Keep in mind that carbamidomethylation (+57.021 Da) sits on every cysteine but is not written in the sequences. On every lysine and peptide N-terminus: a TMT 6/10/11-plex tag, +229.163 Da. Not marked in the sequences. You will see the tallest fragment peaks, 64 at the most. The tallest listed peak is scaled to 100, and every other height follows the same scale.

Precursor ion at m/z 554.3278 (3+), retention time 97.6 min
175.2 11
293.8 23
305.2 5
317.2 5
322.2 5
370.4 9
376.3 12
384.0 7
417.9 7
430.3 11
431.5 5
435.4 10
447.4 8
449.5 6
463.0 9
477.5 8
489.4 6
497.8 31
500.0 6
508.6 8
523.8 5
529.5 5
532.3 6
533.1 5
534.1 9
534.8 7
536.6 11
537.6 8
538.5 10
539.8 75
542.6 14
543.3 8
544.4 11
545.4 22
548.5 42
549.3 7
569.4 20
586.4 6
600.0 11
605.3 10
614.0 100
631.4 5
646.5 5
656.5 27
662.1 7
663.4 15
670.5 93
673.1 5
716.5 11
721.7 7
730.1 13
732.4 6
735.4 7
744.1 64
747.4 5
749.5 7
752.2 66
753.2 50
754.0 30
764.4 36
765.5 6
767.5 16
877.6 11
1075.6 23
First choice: SLRPTITNNLFR, probability 99%
Modified residues: only the fixed ones | Chemical formula: C71[13C]4H126N21[15N]O20 | Monoisotopic mass: 1659.9623 Da | Precursor error: -0.5 ppm | Bond coverage: 9 of 11 | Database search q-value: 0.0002 | Protein: Isoform 3 of Rapamycin-insensitive companion of mTOR (RICTOR, Q6R327-3) | Species: Homo sapiens | Measured neutral mass: 1659.962 Da
Fragment assignments: 175.2 is y(1) | 293.8 is b(3)++ | 305.2 is y(2)-NH3 | 317.2 is b(1) | 322.2 is y(2) | 430.3 is b(2) | 435.4 is y(3) | 449.5 is b(6)++ | 500.0 is b(7)++ | 532.3 is y(4)-NH3 | 538.5 is y(9)++ | 548.5 is parent-H2O+++ | 569.4 is b(3)-NH3 | 586.4 is b(3) | 614.0 is b(9)++ | 646.5 is y(5)-NH3 | 663.4 is y(5) | 670.5 is b(10)++ | 673.1 is y(11)++ | 744.1 is b(11)++ | 747.4 is y(6)-NH3 | 764.4 is y(6) | 765.5 is y(6) iso1 | 767.5 is b(5)-NH3 | 877.6 is y(7) | 1075.6 is y(9)

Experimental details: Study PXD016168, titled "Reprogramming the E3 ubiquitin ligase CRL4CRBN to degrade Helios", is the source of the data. The sample material stems from Homo sapiens. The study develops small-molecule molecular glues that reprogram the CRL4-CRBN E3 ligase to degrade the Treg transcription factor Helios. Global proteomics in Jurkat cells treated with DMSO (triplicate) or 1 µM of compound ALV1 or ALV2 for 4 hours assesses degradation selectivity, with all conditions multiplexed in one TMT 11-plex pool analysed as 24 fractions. Sample conditions: run type: fraction series; strain: Jurkat; material: cells; health: T-cell acute lymphoblastic leukemia cell line; time: 4 hours; tmt channels: vehicle (DMSO) x3, ALV1 1 µM, ALV2 1 µM; fraction: 24. Protease for the digest: trypsin. Spectra were acquired by CID fragmentation; the instrument was Orbitrap Fusion Lumos. Fragment m/z values are accurate only to about 0.5.